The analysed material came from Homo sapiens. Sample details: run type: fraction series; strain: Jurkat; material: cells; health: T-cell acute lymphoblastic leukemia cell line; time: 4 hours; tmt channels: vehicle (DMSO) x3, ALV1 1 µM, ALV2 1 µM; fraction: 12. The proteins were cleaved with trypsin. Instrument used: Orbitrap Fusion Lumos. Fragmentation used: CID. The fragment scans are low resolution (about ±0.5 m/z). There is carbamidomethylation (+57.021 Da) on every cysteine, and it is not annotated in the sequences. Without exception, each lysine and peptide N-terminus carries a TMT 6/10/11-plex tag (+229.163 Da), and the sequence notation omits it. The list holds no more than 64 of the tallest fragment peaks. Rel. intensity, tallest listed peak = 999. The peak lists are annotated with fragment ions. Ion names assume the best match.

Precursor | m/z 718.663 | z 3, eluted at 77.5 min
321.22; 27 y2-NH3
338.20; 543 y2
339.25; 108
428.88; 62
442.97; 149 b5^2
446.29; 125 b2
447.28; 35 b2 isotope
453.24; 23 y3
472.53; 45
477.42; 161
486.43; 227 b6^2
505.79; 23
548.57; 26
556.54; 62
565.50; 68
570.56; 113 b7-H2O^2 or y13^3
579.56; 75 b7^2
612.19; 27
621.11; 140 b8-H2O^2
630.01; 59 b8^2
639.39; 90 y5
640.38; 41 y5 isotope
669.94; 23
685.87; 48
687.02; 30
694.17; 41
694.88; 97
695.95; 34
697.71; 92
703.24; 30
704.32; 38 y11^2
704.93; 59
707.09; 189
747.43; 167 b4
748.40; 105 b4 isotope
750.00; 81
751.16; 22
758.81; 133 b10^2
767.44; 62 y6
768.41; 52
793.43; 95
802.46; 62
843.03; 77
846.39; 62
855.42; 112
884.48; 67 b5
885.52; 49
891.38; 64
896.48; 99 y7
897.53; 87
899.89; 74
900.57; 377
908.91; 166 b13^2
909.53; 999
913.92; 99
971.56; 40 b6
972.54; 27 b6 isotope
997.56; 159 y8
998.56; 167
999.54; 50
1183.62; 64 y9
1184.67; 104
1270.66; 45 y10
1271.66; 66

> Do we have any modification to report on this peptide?
No, there is none to report.

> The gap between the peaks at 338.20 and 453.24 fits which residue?
A gap of 115.04 fits aspartate (D), residue mass 115.03.

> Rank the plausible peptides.
TDWDHSWTEQSVDYR [almost certain, 99%]

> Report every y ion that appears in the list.
y2, y3, y5, y6, y7, y8, y9, y10 and y11.

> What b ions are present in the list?
b2, b4, b5, b6, b7, b8, b10 and b13.

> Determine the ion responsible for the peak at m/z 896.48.
m/z 896.48 is assigned as y7, that is, the last 7 residues (EQSVDYR), charge 1+.

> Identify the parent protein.
Cytokine receptor common subunit gamma (IL2RG, P31785), residues 191 to 205.